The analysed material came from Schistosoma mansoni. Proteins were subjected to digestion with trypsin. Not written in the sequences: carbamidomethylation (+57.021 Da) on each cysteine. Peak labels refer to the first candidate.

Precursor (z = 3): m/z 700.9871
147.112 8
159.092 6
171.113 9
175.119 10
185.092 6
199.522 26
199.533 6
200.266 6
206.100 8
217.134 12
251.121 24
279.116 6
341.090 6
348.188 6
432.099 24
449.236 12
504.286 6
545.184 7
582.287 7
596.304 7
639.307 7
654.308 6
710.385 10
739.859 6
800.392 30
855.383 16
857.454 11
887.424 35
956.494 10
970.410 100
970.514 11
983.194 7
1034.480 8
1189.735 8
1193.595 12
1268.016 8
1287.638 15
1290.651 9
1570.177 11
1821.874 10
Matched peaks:
m/z 970.410: b8
m/z 887.424: y9
m/z 800.392: y8
m/z 251.121: int(MF-CO)
m/z 855.383: b7
m/z 449.236: y5
m/z 147.112: y1
m/z 639.307: b5
m/z 582.287: b4
m/z 596.304: y6
m/z 348.188: y4
m/z 279.116: int(MF)
Hits:
1. RMFFGTDDPFSGFFTSGGK (99%)
Elemental formula: C97H133N23O28S | Calculated mass: 2099.9411 Da | Error: -0.8 ppm | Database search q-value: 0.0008 | Protein match: DnaJ homolog subfamily B member 13 (G4VQD2) | Location: 98-116 | Taxon: Schistosoma mansoni | Measured neutral mass: 2099.939 Da | Residues the ladder does not order: R1-F4, T6-D7, P9-F10, G12-F13, S16-G18